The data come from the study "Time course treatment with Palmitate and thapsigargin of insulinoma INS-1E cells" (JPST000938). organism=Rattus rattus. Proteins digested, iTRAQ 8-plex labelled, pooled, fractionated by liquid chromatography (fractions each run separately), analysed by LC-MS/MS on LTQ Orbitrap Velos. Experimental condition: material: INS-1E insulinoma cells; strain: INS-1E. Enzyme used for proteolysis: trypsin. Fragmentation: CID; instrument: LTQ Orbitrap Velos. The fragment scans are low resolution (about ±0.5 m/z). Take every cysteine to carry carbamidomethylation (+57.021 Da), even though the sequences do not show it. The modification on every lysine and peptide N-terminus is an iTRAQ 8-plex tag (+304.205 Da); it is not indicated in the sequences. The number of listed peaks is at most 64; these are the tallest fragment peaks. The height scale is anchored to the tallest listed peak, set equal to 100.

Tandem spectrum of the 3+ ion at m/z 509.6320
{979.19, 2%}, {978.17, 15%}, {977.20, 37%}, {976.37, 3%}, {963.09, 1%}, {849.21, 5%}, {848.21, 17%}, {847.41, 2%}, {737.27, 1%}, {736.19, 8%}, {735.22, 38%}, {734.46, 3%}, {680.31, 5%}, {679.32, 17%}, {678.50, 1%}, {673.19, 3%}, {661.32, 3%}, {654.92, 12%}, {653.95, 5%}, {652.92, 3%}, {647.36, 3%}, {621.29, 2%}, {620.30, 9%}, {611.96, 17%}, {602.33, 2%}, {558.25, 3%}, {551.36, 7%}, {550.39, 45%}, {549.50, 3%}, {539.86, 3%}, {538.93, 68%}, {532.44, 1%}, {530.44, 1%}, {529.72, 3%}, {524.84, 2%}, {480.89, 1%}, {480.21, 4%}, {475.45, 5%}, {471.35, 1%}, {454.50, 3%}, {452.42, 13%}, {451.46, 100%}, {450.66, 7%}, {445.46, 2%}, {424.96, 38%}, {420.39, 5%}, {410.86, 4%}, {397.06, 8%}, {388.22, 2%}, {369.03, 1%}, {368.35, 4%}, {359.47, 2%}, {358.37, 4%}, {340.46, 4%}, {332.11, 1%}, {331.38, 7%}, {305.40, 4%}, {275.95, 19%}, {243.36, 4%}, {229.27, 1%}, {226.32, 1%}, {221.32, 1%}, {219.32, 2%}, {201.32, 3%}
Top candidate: DSLDIEVK
Estimated probability: 0.98
Runners-up: none
Mods: only the fixed ones
Theoretical neutral mass: 1525.8813 Da
Error: -4.7 ppm
Intensity explained: 75%
Bond coverage: 5 of 7
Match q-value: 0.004
From protein: Endophilin-A2 (Sh3gl1, O35964)
Neutral mass: 1525.874 Da
What each peak is: [(275.95, "y2 2+"), (368.35, "b4 2+"), (424.96, "b5 2+"), (451.46, "y1"), (452.42, "y1 iso1"), (538.93, "b7 2+"), (550.39, "y2"), (551.36, "y2 iso1"), (620.30, "b3"), (621.29, "b3 iso1"), (661.32, "y3-H2O"), (679.32, "y3"), (680.31, "y3 iso1"), (735.22, "b4"), (736.19, "b4 iso1"), (848.21, "b5"), (849.21, "b5 iso1"), (977.20, "b6"), (978.17, "b6 iso1")]